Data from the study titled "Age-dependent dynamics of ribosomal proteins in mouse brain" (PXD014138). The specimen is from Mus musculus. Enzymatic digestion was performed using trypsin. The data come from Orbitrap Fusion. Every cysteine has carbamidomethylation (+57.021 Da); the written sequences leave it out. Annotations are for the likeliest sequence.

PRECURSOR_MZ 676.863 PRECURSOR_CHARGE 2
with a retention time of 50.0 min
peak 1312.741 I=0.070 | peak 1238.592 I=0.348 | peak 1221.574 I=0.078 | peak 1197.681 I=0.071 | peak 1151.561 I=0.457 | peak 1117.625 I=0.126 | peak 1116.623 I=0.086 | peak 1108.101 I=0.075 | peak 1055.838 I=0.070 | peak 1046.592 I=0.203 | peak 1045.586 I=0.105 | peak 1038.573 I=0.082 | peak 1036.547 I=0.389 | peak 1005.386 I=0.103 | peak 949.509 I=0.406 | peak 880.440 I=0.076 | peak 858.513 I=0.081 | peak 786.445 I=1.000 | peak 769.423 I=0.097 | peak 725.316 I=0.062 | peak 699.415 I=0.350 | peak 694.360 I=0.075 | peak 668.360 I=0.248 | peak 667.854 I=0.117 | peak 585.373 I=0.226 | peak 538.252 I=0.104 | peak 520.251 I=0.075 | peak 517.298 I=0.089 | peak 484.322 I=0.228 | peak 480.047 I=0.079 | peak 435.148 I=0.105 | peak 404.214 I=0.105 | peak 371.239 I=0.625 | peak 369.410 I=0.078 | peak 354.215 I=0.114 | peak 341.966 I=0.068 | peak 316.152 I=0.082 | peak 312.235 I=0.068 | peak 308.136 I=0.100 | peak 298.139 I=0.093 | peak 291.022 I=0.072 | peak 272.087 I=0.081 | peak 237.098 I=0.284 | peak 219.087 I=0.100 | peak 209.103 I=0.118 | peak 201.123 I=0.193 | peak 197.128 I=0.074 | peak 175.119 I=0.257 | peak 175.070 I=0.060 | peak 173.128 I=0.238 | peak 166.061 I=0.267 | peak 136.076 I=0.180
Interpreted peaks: 404.21 (y4), 517.30 (y5 +L), 1045.59 (y10), 1116.62 (y11 +A), 166.06 (b1 +[+27.9949]-H), 237.10 (b2 +A), 308.14 (b3 +A), 949.51 (b9), 219.09 (b2-H2O), 209.10 (a2), 667.85 (precursor-H2O^2)
Peptide: [+27.9949]-HAASTVQILGAEK - 40%
Measured neutral mass: 1351.711 Da